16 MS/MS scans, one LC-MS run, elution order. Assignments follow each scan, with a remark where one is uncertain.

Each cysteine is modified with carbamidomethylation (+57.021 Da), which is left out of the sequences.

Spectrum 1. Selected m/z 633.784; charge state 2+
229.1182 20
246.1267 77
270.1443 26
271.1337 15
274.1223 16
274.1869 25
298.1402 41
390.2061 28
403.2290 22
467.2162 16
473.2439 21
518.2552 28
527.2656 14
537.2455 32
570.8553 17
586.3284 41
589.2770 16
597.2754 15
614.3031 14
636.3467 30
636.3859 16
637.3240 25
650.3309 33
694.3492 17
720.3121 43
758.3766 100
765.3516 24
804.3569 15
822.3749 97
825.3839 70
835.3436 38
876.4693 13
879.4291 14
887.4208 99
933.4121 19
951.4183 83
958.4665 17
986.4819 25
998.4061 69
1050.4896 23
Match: DTVEGDLM(ox)SQR (99%)
Peaks accounted for:
mz,ion
298.1402,b_3-H2O
390.2061,y_3
467.2162,y_8-H2O²⁺
473.2439,y_4-CH4SO
537.2455,y_4
586.3284,y_5-CH4SO
650.3309,y_5
758.3766,y_7-CH4SO
765.3516,y_6
804.3569,y_7-H2O
822.3749,y_7
887.4208,y_8-CH4SO
933.4121,y_8-H2O
951.4183,y_8
986.4819,y_9-CH4SO
1050.4896,y_9

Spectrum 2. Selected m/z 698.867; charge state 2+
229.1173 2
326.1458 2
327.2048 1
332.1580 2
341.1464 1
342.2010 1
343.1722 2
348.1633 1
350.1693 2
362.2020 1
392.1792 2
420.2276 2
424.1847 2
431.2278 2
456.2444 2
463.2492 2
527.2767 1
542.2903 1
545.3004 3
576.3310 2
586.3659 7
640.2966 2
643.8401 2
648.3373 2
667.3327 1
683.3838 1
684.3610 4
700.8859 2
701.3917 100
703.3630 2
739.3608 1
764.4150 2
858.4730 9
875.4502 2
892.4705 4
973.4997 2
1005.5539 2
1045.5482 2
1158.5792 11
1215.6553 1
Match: VEYIQSTLTSQK (90%)
Peaks accounted for:
mz,ion
229.1173,b_2
362.2020,y_3
392.1792,b_3
463.2492,y_4
576.3310,y_5
764.4150,y_7
875.4502,y_8-NH3
892.4705,y_8
1005.5539,y_9

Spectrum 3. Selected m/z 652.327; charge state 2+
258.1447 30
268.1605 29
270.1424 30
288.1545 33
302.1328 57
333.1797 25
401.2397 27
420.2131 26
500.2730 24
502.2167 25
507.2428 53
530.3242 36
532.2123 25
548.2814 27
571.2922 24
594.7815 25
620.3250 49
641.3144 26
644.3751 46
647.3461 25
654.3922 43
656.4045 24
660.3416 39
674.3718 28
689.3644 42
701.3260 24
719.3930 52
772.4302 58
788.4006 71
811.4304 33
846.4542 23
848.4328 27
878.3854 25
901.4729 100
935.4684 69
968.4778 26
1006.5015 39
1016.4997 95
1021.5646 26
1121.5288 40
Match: SSLDEQNLELR (99%)
Peaks accounted for:
mz,ion
270.1424,b_3-H2O
288.1545,b_3
530.3242,y_4
644.3751,y_5
772.4302,y_6
901.4729,y_7
1016.4997,y_8

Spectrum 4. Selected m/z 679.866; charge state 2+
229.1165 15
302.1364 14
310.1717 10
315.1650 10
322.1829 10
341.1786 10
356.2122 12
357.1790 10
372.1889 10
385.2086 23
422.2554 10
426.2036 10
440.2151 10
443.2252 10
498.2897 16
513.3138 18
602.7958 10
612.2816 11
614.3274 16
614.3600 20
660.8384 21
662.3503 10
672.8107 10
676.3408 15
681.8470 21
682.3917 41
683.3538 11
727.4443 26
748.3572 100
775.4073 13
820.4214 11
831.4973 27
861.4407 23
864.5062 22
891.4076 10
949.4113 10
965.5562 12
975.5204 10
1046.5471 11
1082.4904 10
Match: EAALLIPSSAGSSR (60%); other (40%)
Peaks accounted for:
mz,ion
385.2086,b_4
498.2897,b_5
748.3572,y_8
861.4407,y_9
Apparently also in the isolation window: DLYTHLTPIQR/2 at m/z 678.87, with b_2 229.1165, y_4 513.3138, y_5 614.3600, y_6 727.4443, y_7 864.5062, y_8 965.5562

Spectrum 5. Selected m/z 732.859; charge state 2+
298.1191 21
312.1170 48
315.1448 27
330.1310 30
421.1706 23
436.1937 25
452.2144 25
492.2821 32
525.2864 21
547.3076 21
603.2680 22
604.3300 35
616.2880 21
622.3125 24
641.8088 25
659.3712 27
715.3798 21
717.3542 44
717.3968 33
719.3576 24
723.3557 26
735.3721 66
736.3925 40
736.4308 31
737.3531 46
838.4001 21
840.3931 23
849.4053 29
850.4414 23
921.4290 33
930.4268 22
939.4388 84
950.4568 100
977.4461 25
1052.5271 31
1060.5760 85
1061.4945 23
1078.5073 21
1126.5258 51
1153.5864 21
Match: LSWQTNMGTADIK (99%)
Peaks accounted for:
mz,ion
547.3076,y_5
604.3300,y_6
717.3542,y_7-H2O
735.3721,y_7
849.4053,y_8
950.4568,y_9
1061.4945,y_10-NH3
1078.5073,y_10

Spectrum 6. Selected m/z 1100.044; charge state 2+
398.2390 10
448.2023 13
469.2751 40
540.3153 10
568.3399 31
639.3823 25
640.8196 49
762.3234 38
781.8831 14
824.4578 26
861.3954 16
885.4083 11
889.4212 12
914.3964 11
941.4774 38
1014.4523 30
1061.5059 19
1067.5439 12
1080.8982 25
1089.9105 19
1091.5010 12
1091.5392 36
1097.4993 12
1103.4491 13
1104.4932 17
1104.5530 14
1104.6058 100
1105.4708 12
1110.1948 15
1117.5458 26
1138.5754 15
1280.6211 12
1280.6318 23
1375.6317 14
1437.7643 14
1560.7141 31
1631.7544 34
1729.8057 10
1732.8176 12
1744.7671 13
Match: VAGAVAVANANEASLVNEAEGDK (90%)
Peaks accounted for:
mz,ion
398.2390,b_5
448.2023,y_4
469.2751,b_6
568.3399,b_7
639.3823,b_8
762.3234,y_7
824.4578,b_10
861.3954,y_8
1061.5059,y_10
1067.5439,b_12
1091.5392,prec-NH3²⁺
1138.5754,b_13
1375.6317,y_13
1437.7643,b_16
1560.7141,y_15
1631.7544,y_16

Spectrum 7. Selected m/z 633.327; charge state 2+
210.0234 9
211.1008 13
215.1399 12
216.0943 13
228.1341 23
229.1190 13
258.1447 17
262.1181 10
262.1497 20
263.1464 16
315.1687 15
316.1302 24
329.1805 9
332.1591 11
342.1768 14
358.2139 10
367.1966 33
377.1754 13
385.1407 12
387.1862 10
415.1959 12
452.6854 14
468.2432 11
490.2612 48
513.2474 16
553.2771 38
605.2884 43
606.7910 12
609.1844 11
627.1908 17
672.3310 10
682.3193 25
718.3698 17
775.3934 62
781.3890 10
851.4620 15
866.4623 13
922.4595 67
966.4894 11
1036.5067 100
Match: NLSGLVEWYGK (99%)
Peaks accounted for:
mz,ion
228.1341,b_2
315.1687,b_3
367.1966,y_3
468.2432,b_5-NH3
553.2771,y_4
682.3193,y_5
781.3890,y_6

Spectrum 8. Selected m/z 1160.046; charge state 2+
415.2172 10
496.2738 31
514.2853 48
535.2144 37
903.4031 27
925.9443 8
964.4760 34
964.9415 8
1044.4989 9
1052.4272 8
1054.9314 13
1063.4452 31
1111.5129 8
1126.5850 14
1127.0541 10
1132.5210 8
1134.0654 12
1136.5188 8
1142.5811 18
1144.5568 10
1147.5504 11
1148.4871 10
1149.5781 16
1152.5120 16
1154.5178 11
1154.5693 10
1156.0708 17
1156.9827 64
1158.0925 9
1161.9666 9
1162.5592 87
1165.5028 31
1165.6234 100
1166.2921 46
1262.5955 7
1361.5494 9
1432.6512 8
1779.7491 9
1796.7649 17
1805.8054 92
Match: IVDSVPEFEDDGTENPDSILK (60%); other (40%)
Peaks accounted for:
mz,ion
415.2172,b_4
496.2738,b_5-H2O
514.2853,b_5
903.4031,y_16²⁺
1432.6512,y_13
1805.8054,y_16

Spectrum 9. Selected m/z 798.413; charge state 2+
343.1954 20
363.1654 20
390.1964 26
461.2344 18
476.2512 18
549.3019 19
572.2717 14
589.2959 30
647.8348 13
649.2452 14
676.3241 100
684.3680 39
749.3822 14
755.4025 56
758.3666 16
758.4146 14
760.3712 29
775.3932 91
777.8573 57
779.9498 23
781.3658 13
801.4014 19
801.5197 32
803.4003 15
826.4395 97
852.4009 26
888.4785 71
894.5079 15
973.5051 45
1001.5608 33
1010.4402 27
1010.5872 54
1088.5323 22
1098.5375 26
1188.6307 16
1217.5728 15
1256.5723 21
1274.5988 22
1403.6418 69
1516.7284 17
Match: ITSPVFVAGECFLR (90%)
Peaks accounted for:
mz,ion
647.8348,y_11²⁺
781.3658,y_6
852.4009,y_7
1098.5375,y_9

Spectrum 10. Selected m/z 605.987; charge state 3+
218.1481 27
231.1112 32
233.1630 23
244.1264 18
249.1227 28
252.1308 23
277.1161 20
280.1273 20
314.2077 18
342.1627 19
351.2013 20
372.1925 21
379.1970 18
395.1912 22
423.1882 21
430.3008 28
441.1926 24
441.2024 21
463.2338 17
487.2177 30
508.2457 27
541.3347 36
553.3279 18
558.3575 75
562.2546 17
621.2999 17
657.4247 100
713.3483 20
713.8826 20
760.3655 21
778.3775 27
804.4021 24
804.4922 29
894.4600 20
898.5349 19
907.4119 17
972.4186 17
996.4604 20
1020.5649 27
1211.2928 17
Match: EFLDKYESFVQLVAK (99%)
Peaks accounted for:
mz,ion
218.1481,y_2
244.1264,internal DK
249.1227,a_2
277.1161,b_2
372.1925,b_3-H2O
430.3008,y_4
487.2177,b_4-H2O
541.3347,y_5-NH3
558.3575,y_5
657.4247,y_6
713.8826,y_12²⁺
778.3775,b_6-H2O
804.4922,y_7
907.4119,b_7-H2O
1020.5649,y_9

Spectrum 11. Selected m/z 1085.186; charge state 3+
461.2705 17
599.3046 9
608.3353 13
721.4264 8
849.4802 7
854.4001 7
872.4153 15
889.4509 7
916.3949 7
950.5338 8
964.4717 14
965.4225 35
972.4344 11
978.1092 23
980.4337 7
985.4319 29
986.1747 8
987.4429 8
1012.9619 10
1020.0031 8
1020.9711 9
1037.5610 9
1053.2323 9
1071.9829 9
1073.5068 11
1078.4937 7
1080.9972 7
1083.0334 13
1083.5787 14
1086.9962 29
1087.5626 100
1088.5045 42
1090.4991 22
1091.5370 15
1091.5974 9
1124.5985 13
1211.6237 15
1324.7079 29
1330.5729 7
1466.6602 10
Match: IVQEESWDVEDGSQNNVLSSSTQLFSNIK (99%)
Peaks accounted for:
mz,ion
461.2705,y_4
599.3046,b_5
608.3353,y_5
721.4264,y_6
849.4802,y_7
854.4001,b_7-H2O
872.4153,b_7
950.5338,y_8
987.4429,b_8
1020.0031,y_19²⁺
1037.5610,y_9
1124.5985,y_10
1211.6237,y_11
1324.7079,y_12
1330.5729,b_11

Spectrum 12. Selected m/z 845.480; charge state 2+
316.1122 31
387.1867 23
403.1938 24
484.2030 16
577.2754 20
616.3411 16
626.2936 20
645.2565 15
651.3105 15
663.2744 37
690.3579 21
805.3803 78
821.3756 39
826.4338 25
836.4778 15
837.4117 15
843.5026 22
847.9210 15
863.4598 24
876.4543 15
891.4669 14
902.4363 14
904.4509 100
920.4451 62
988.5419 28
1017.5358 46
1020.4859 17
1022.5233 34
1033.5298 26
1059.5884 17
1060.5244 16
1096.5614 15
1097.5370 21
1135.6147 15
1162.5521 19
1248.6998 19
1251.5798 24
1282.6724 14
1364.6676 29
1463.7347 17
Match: VQTLLFSATLPSWVK (90%)
Peaks accounted for:
mz,ion
616.3411,y_5
836.4778,prec-H2O²⁺
988.5419,y_9
1135.6147,y_10
1248.6998,y_11

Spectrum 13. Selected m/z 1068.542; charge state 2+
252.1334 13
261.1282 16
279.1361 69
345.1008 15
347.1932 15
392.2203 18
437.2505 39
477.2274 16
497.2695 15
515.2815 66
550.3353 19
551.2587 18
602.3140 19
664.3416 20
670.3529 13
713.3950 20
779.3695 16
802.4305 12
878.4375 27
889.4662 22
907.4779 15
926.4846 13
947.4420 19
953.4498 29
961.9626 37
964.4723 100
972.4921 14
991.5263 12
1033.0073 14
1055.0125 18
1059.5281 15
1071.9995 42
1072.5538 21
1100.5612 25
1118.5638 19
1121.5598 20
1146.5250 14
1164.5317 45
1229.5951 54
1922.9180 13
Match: LTTTYDLVEQMQYLYVR (90%)
Peaks accounted for:
mz,ion
437.2505,y_3
550.3353,y_4
713.3950,y_5
889.4662,b_8-H2O
907.4779,b_8
972.4921,y_7
1059.5281,prec-H2O²⁺
1100.5612,y_8
1229.5951,y_9

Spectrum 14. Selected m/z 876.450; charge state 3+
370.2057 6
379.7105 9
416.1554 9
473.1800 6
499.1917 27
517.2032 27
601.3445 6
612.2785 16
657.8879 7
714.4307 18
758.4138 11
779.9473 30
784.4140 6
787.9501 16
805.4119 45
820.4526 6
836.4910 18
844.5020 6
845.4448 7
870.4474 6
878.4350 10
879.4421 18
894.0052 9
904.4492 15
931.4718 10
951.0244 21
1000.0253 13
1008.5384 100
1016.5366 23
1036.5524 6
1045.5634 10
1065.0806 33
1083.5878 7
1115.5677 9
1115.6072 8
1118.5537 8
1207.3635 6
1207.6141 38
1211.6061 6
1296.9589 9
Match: VNPSGGVSSLVFICQAIASWHEIR (60%); other (40%)
Peaks accounted for:
mz,ion
805.4119,y_22³⁺
870.4474,prec-H2O³⁺
1000.0253,y_17-H2O²⁺
1115.5677,y_20²⁺
1207.6141,y_22²⁺

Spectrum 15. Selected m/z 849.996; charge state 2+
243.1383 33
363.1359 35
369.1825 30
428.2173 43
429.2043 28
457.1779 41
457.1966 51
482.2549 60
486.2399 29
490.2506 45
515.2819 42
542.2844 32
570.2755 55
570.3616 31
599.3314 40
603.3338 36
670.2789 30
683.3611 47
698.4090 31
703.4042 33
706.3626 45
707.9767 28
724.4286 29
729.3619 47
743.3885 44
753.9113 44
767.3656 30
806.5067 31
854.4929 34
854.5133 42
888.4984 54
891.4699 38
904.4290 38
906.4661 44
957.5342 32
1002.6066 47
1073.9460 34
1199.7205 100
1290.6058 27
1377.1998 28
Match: AIDTVVVLSVVLDEVK (90%)
Peaks accounted for:
mz,ion
482.2549,b_5-H2O
490.2506,y_4
599.3314,b_6
603.3338,y_5
698.4090,b_7
888.4984,y_8
1199.7205,y_11

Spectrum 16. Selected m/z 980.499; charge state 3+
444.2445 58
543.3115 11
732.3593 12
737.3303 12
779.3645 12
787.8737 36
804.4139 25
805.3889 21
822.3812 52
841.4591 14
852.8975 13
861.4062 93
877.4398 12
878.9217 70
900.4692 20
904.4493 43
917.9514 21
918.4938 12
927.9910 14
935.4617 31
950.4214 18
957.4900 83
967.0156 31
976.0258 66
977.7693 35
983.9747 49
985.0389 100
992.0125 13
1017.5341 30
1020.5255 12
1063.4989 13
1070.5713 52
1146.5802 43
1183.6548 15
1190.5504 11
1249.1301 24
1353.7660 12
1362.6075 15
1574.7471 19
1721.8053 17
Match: ELSGTEDGSHIFEAIGIIIGLEDVPAEK (90%)
Peaks accounted for:
mz,ion
444.2445,y_4
543.3115,y_5
737.3303,b_14²⁺
822.3812,b_16²⁺
878.9217,b_17²⁺
900.4692,y_8
935.4617,b_18²⁺
957.4900,y_9
992.0125,b_19²⁺
1020.5255,b_20²⁺
1070.5713,y_10
1183.6548,y_11
1353.7660,y_13

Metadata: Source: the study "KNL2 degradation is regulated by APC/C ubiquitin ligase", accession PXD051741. Sample origin: Arabidopsis thaliana. Experimental condition: extract: IgG bead affinity purification, in-gel tryptic digest. The sample was digested using trypsin. Instrument of acquisition: maXis.